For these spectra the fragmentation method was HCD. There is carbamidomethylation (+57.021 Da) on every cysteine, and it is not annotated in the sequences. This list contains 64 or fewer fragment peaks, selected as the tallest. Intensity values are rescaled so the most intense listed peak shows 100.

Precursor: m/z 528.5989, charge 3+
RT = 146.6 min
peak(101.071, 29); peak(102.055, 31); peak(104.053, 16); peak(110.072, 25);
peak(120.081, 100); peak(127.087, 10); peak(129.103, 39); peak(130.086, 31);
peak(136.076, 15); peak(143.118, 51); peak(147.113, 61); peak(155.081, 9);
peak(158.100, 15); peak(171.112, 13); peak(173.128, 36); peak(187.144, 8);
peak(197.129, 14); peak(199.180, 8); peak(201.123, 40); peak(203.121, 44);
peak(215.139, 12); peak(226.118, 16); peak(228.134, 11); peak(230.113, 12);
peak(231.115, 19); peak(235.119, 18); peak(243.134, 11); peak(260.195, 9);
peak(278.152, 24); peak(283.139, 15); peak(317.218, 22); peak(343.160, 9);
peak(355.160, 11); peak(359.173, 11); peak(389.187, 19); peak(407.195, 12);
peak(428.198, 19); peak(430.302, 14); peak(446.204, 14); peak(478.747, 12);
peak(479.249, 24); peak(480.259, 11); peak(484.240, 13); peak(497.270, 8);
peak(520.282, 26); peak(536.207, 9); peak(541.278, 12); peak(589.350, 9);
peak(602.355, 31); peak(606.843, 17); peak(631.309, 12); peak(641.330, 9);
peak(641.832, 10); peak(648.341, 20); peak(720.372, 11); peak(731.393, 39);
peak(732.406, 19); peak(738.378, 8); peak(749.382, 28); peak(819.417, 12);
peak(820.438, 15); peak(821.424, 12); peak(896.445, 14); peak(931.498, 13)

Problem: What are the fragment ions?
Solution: y1 +K at 147.113, y2 +M at 278.152, y3 +E at 407.195, y4 +I at 520.282, y5 +Q at 648.341, y6 +T at 749.382, y7 +F at 896.445, b2 +MV at 231.115, b3 +Q at 359.173, b4 +S at 446.204, y1-18 at 129.103, y1-17 at 130.086, y3-18 at 389.187, y5-17 at 631.309, b4-18 at 428.198, b5-18 at 541.278, a2 at 203.121, immonium Q at 101.071, immonium E at 102.055, immonium M at 104.053, immonium F at 120.081

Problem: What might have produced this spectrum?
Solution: MVQSIEFTQIEMK
Posterior probability: 0.99
Probable second peptide in the scan: GPQITGPSLEGDLGLK (3+, m/z 527.96): b2 at 155.081, y2 at 260.195, b3 at 283.139, y3 at 317.218, y4 at 430.302, b5 at 497.270, y7 at 731.393, b8 at 738.378